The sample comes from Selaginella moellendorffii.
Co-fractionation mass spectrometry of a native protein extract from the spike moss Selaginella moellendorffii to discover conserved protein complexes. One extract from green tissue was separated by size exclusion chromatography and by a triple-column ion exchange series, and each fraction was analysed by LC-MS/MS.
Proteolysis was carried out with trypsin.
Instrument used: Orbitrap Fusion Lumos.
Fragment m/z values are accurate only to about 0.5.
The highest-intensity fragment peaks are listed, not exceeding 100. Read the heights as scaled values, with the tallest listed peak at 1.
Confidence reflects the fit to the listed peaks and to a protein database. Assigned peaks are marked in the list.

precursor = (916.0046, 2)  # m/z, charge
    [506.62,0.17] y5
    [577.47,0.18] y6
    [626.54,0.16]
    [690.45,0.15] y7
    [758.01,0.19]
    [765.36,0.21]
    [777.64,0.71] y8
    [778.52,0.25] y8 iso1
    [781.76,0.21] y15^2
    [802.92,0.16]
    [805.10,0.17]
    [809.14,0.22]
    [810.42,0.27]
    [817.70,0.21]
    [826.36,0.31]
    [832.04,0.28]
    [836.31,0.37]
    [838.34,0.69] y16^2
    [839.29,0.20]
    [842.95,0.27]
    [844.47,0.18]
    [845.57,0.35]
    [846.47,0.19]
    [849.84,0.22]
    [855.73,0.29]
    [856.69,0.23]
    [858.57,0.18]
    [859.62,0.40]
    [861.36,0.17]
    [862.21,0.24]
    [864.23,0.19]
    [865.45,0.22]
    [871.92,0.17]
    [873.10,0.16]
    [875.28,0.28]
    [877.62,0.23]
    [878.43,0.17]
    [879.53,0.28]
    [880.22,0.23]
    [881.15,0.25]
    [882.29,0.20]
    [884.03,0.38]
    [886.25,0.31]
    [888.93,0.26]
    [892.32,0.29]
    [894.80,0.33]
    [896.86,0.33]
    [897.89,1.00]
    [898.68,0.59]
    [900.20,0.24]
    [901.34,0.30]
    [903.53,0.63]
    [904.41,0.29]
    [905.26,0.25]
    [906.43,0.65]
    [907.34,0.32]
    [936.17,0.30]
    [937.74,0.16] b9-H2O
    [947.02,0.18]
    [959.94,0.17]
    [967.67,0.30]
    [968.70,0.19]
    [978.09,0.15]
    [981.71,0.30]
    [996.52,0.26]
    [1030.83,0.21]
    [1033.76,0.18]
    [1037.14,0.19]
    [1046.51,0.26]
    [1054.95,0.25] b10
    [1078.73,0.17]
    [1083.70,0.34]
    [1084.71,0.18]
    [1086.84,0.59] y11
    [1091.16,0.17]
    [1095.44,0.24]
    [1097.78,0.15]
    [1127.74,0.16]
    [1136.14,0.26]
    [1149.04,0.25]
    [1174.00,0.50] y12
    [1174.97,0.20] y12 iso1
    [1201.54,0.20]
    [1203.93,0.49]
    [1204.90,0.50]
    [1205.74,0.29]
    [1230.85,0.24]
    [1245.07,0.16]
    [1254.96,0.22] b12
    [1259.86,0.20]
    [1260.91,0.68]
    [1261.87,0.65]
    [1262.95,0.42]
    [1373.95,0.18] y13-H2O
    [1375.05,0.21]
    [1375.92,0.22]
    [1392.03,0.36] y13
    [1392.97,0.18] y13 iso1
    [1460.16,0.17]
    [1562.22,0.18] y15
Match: GVLGIW[Dioxidation]SPLVSLAGNTSK
Estimated confidence: more likely than not, 80%
Measured neutral mass: 1829.995 Da